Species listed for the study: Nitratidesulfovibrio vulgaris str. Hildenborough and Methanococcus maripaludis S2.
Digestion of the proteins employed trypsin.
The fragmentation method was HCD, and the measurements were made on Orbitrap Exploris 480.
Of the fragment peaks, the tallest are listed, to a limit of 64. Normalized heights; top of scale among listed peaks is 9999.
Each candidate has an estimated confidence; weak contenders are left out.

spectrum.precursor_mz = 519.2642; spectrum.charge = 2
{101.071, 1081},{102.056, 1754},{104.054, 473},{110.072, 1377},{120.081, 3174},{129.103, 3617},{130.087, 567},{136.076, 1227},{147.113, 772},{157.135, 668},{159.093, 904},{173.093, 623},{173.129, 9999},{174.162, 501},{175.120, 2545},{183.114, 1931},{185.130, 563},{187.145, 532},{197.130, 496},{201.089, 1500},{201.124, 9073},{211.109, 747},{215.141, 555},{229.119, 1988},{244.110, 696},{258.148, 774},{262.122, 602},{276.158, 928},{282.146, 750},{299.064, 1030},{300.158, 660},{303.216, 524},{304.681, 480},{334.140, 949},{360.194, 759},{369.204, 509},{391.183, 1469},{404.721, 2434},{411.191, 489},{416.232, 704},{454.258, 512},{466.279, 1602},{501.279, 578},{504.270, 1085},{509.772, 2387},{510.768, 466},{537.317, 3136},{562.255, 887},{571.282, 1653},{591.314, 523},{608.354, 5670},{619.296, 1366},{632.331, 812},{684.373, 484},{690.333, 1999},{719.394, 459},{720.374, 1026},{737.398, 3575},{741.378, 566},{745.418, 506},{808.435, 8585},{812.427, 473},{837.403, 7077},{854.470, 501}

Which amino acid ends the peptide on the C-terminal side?
Lysine, symbol K.

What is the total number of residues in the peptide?
Its length is 9 residues.

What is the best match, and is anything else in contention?
TVFADIDEK
Probability correct: 0.99

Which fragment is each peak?
102.056,imm E
120.081,imm F
129.103,y1-H2O
130.087,y1-NH3
147.113,y1
173.129,a2
183.114,b2-H2O
201.124,b2
258.148,y2-H2O
276.158,y2
300.158,ADI internal
334.140,FAD internal
391.183,y3
504.270,y4
619.296,y5
690.333,y6
837.403,y7

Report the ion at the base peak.
That's a2 at m/z 173.129, in other words the first 2 residues (TV), charge 1+, minus CO.

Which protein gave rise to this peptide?
DegT/DnrJ/EryC1/StrS aminotransferase (aspB-like1, Q6M0C0, Methanococcus maripaludis), residues 94 to 102.

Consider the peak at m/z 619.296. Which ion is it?
m/z 619.296, ion y5, the last 5 residues (DIDEK), charge 1+.